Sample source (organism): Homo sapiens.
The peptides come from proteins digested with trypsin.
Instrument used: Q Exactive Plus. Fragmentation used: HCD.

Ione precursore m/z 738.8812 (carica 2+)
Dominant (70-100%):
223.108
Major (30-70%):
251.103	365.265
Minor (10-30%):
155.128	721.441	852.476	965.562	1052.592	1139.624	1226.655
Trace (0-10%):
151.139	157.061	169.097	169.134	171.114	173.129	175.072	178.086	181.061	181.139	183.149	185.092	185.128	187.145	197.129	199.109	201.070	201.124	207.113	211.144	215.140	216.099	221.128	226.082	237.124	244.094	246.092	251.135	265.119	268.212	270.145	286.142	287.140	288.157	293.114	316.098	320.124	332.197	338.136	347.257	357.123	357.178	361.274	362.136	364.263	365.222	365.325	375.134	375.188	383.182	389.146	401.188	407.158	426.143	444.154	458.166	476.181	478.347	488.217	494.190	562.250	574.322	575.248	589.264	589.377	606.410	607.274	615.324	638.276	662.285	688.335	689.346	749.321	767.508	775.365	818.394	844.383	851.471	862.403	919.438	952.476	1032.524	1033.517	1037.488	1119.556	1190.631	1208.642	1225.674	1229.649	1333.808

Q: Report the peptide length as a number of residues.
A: Residues: 13.

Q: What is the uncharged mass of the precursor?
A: 1475.748 Da, obtained as 2 × (m/z − 1.00728).

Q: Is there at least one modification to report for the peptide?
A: Yes. To report: a heavy SILAC label on K13.

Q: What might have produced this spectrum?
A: SYSSSLMDQIPIK[Label:13C(6)15N(2)] [confident]

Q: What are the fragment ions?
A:
- y1, 155.128
- y2, 268.212
- y3, 365.265
- y4, 478.347
- y5, 606.410
- y6, 721.441
- y7, 852.476
- y8, 965.562
- y9, 1052.592
- y10, 1139.624
- y11, 1226.655
- b2, 251.103
- b3, 338.136
- y5-NH3, 589.377
- y11-H2O, 1208.642
- b3-H2O, 320.124
- b4-H2O, 407.158
- b5-H2O, 494.190
- b6-H2O, 607.274
- a2, 223.108
- int. SS-H2O, 157.061
- int. SL-CO, 173.129
- int. SS, 175.072
- int. IP-CO, 183.149
- int. SL, 201.124
- int. IP, 211.144
- int. DQ-CO, 216.099
- int. DQ, 244.094
- int. SSL-H2O, 270.145
- int. SSL, 288.157
- int. DQI, 357.178
- int. MDQ, 375.134
- int. SSSL, 375.188
- int. LMDQ, 488.217

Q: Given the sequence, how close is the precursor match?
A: Expected m/z 738.8783; deviation +3.9 ppm.

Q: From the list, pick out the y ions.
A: y1, y2, y3, y4, y5, y6, y7, y8, y9, y10 and y11.

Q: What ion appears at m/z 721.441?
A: The ion y6 accounts for m/z 721.441: the last 6 residues (DQIPIK), charge 1+.